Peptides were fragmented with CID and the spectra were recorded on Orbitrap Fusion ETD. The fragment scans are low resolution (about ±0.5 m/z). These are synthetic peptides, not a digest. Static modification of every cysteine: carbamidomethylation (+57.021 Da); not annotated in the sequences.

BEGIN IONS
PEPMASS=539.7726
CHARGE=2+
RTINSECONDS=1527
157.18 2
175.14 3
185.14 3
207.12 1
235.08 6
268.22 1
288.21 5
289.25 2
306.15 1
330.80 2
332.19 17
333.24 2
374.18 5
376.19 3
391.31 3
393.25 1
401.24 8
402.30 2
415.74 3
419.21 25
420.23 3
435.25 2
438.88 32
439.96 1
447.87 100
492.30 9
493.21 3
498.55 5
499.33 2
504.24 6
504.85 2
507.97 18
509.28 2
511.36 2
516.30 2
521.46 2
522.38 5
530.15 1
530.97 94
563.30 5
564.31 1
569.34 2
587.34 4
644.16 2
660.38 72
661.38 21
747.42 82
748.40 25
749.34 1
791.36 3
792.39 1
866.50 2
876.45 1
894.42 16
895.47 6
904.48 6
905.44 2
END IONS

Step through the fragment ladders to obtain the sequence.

Taking the precursor at m/z 539.7726 with its charge of 2+, we get a neutral mass of 1077.531 Da.

The y ladder begins at 19.018 (water plus a proton) and is read from the C-terminus:
y1 175.14: +156.12 = R
y2 288.21: +113.07 = L/I
y3 435.25: +147.04 = a gap consistent with F, or M(+15.99)
y4 492.30: +57.05 = G
y5 563.30: +71.00 = A
y6 660.38: +97.08 = P
y7 747.42: +87.04 = S
y8 894.42: +147.00 = a gap consistent with F, or M(+15.99)
Remaining mass between the last y ion and MH+: 184.12 = a gap that may be A + L/I, or P + S (this step gives no order)

Here is the b series, read from the N-terminus and starting from a proton (1.007):
b2 185.14: +184.13 = a gap that may be A + L/I, or P + S (this step gives no order)
b3 332.19: +147.05 = a gap consistent with F, or M(+15.99)
b4 419.21: +87.02 = S
b5 516.30: +97.09 = P
b6 587.34: +71.04 = A
b8 791.36: +204.02 = a gap that may be F + G, or G + M(+15.99) (this step gives no order)
b9 904.48: +113.12 = L/I
Subtracting water and the last b ion from MH+: 156.05 = R

Together the steps give <184.13><147.05>SPAG<147.04>LR, with each open stretch written as its mass. L is written for L/I.

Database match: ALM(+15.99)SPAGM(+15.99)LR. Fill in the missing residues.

184.13 = AL (calculated 184.121)
147.05 = M(+15.99) (calculated 147.035)
147.04 = M(+15.99) (calculated 147.035)
The peptide's calculated mass is 1077.531 Da.

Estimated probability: 0.99
Annotated peaks:
mz,ion
175.14,y1+
288.21,y2+
435.25,y3+
492.30,y4+
563.30,y5+
660.38,y6+
330.80,y6++
747.42,y7+
374.18,y7++
894.42,y8+
447.87,y8++
504.24,y9++
185.14,b2+
332.19,b3+
419.21,b4+
516.30,b5+
587.34,b6+
791.36,b8+
904.48,b9+
438.88,y8-H2O++
401.24,b4-H2O+
391.31,a4+
530.97,precursor-H2O++
402.30,b4-H2O+ isotope
420.23,b4+ isotope
493.21,y4+ isotope
564.31,y5+ isotope
661.38,y6+ isotope
748.40,y7+ isotope
792.39,b8+ isotope
895.47,y8+ isotope
905.44,b9+ isotope